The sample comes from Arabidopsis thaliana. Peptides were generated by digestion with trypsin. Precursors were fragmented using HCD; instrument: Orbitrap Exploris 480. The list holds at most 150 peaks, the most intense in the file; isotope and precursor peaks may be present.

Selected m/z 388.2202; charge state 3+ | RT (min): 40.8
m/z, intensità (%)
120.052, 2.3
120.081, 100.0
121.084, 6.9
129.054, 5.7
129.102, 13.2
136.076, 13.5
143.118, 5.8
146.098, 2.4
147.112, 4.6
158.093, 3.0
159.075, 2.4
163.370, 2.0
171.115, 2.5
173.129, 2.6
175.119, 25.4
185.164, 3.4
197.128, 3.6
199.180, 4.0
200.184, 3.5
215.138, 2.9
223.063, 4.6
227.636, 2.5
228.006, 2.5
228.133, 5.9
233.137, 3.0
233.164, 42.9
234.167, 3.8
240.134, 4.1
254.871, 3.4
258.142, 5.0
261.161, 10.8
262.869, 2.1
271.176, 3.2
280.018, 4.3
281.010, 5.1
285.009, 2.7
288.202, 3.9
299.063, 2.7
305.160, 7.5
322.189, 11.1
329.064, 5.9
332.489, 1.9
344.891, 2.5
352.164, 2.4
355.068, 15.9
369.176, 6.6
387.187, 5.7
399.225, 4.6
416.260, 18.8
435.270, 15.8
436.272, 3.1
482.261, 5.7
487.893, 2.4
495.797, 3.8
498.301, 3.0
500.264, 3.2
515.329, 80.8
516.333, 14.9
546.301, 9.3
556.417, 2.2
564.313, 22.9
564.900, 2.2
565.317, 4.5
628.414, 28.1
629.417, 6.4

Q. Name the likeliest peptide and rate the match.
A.
1. EKEIVELFR	99%

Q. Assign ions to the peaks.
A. y1 175.119; y2 322.189; y3 435.270; y4 564.313; b2 258.142; b4 500.264; y1-NH3 158.093; y2-NH3 305.160; y4-H2O 546.301; b2-H2O 240.134; b3-H2O 369.176; b4-H2O 482.261; imm. F 120.081; imm. F M+1 121.084; y3 M+1 436.272; y4 M+1 565.317